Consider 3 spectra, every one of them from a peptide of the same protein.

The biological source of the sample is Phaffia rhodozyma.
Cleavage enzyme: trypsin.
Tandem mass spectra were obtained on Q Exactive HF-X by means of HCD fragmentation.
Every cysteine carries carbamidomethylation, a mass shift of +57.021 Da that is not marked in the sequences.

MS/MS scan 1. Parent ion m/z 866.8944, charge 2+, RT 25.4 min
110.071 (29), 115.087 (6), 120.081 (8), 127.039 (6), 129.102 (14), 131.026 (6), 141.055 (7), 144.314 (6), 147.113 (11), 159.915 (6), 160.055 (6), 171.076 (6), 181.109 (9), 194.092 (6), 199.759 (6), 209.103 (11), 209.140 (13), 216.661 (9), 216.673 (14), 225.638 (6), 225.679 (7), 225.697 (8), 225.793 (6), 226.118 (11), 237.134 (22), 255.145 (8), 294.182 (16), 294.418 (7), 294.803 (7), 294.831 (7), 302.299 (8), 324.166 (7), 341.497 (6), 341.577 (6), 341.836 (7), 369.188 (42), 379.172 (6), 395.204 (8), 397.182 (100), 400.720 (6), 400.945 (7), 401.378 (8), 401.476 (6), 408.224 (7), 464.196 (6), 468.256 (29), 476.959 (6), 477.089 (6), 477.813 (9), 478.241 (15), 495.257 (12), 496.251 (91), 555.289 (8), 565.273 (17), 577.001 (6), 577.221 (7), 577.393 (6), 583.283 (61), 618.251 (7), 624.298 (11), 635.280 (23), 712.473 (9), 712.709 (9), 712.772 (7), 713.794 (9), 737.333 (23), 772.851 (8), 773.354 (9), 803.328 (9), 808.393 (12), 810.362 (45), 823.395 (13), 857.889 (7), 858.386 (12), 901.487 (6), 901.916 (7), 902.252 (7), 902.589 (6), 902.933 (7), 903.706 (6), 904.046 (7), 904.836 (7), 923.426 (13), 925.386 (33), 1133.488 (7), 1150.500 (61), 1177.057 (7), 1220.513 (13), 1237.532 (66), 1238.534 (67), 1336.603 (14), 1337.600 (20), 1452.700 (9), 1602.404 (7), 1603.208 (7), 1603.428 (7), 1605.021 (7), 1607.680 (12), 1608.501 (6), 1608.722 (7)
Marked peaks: 147.11 is y1, 294.18 is y2, 408.22 is y3, 495.26 is y4, 624.30 is y5, 810.36 is y7, 925.39 is y8, 1150.50 is y10, 1237.53 is y11, 1336.60 is y12, 737.33 is y13²⁺, 772.85 is y14²⁺, 397.18 is b4, 496.25 is b5, 583.28 is b6, 808.39 is b8, 923.43 is b9, 1238.53 is b12, 129.10 is y1-H2O, 171.08 is b2-H2O, 379.17 is b4-H2O, 478.24 is b5-H2O, 565.27 is b6-H2O, 1220.51 is b12-H2O, 369.19 is a4, 468.26 is a5, 555.29 is a6, 857.89 is precursor-H2O²⁺, 858.39 is precursor-NH3²⁺, 181.11 is AH-CO internal, 209.10 is AH internal, 209.14 is HV-CO internal, 226.12 is PQ internal, 237.13 is HV internal, 324.17 is HVS internal, 395.20 is SAHV internal, 110.07 is imm. H, 120.08 is imm. F, 773.35 is y14²⁺ isotope, 1337.60 is y12 isotope
Best hit: TSAHVSPQN(deam)GEESNFK 99%

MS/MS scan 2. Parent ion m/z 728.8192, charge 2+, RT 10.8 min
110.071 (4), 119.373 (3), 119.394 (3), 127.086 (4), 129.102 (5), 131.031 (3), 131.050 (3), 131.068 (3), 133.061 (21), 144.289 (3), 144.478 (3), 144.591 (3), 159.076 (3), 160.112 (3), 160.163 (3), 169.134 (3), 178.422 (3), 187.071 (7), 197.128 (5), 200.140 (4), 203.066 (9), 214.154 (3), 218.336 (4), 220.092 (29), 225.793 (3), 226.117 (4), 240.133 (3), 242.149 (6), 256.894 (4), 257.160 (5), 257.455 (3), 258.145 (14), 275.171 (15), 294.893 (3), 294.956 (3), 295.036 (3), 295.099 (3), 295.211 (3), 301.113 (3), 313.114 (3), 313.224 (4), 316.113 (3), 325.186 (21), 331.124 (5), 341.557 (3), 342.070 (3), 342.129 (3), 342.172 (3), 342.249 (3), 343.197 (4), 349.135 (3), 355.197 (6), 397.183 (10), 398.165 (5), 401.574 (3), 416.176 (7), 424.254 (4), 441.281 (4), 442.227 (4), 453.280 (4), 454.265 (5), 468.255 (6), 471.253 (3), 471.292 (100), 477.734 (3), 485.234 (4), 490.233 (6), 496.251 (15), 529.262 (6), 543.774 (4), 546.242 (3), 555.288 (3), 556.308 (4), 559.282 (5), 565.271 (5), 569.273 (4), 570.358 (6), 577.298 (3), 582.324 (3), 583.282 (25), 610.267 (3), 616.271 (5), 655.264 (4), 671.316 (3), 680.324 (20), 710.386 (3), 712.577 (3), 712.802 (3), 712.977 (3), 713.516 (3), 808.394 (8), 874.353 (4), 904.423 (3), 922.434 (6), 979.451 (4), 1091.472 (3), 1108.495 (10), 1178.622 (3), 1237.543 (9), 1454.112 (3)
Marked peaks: 133.06 is y1, 220.09 is y2, 349.14 is y3, 874.35 is y8, 397.18 is b4, 496.25 is b5, 583.28 is b6, 808.39 is b8, 922.43 is b9, 979.45 is b10, 490.23 is b10²⁺, 1108.50 is b11, 1237.54 is b12, 203.07 is y2-NH3, 331.12 is y3-H2O, 565.27 is b6-H2O, 904.42 is b9-H2O, 1091.47 is b11-NH3, 546.24 is b11-NH3²⁺, 610.27 is b12-H2O²⁺, 468.26 is a5, 555.29 is a6, 301.11 is NGE internal, 316.11 is GEE internal, 655.26 is PQNGEE internal, 110.07 is imm. H
Best hit: TSAHVSPQNGEESN 99%

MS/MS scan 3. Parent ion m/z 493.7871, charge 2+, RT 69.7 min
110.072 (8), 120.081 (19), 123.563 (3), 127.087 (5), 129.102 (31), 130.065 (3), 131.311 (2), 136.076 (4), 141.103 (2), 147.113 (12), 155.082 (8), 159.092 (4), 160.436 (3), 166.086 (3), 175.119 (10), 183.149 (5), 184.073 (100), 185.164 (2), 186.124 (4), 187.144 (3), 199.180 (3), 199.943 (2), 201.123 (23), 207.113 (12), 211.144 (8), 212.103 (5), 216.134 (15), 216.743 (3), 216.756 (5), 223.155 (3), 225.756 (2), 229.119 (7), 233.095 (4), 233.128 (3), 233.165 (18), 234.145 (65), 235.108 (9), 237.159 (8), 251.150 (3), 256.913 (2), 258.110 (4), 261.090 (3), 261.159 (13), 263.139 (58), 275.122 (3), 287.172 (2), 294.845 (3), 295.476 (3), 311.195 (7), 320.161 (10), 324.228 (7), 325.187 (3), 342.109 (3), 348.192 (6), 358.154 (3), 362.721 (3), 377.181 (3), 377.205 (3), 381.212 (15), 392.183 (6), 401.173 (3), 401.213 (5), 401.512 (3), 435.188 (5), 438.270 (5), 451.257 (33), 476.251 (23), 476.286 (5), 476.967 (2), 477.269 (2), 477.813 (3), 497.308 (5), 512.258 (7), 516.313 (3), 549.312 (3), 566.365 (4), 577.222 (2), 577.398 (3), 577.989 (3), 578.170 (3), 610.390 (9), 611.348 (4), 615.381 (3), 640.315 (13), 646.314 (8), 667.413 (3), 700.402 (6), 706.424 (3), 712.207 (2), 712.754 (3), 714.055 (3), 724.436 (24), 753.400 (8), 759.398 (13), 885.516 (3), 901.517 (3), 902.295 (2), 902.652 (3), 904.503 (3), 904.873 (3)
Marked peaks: 166.09 is y1, 263.14 is y2, 320.16 is y3, 377.18 is y4, 700.40 is y7, 885.52 is y9, 287.17 is b3, 497.31 is b5, 610.39 is b6, 667.41 is b7, 724.44 is b8, 362.72 is b8²⁺, 706.42 is b8-H2O, 120.08 is imm. F
Best hit: TGKPLIGGPF 99%

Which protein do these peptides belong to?
Probable sco1-involved in stabilization of cox1p and cox2p (A0A0F7SLH0).

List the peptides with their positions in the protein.
TSAHVSPQNGEESN (57-70), TSAHVSPQNGEESNFK (57-72), TGKPLIGGPF (133-142).

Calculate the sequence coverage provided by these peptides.
8% coverage, from 26 of 312 residues.